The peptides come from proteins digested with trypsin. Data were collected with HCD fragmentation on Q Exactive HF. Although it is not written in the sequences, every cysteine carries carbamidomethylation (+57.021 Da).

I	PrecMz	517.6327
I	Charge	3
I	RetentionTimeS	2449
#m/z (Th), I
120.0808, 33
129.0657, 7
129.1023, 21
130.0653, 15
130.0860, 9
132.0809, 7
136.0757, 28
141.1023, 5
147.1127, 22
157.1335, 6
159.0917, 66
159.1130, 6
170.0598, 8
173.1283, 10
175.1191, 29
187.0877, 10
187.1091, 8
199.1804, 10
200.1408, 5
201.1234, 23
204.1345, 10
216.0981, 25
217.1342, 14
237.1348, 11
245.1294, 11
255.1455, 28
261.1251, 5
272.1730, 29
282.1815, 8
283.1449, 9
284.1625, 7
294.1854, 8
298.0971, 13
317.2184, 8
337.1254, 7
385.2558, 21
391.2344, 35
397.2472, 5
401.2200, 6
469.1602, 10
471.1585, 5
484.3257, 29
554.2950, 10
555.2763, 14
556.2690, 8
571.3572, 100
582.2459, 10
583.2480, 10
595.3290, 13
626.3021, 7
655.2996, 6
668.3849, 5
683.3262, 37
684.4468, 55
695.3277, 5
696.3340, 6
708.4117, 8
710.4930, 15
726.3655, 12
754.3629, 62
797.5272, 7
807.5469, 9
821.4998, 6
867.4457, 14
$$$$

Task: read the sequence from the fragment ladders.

Neutral precursor mass: 1549.876 Da, from m/z 517.6327 at charge 3+.

y series, reading in from the C-terminus, initial value water plus a proton (19.018):
y1 175.1191: +156.1013 = R
y2 272.1730: +97.0539 = P
y3 385.2558: +113.0828 = L/I
y4 484.3257: +99.0699 = V
y5 571.3572: +87.0315 = S
y6 684.4468: +113.0896 = L/I
y7 797.5272: +113.0804 = L/I
From the last y ion to the whole peptide (MH+): 753.36 = an open gap

Start at 1.007 (a proton) and follow the b series from the N-terminus:
b2 237.1348: +236.1275 = possibly H + V
b? 555.2763: +318.1415 = an open gap
b? 626.3021: +71.0258 = A
b? 683.3262: +57.0241 = G
b? 754.3629: +71.0367 = A
b? 867.4457: +113.0828 = L/I

Reading, N- to C-terminus: <gap 236.1275><gap 318.1415>AGALLSVLPR (unresolved stretches are given as masses). Read L as L or I.

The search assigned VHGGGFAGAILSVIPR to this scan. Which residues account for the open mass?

236.1275 = VH (calculated 236.127)
318.1415 = GGGF (calculated 318.133)
The peptide's calculated mass is 1549.873 Da.

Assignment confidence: near certain
Ions assigned: y1 = 175.1191, y2 = 272.1730, y3 = 385.2558, y4 = 484.3257, y5 = 571.3572, y6 = 684.4468, y7 = 797.5272, b2 = 237.1348, b6 = 555.2763, b7 = 626.3021, b8 = 683.3262, b9 = 754.3629, b10 = 867.4457, y2-17 = 255.1455, a9 = 726.3655, internal AG = 129.0657, internal SV-28 = 159.1130, internal LS-28 = 173.1283, internal SV = 187.1091, internal LS = 201.1234, internal SVIP = 397.2472, imm. F = 120.0808
Further peaks fit a co-eluting peptide: CHNGILWLYPFK, charge 3, m/z 516.60; its peaks: y1 = 147.1127, b2 = 298.0971, y3 = 391.2344, b4 = 469.1602, y4 = 554.2950, b5 = 582.2459, b6 = 695.3277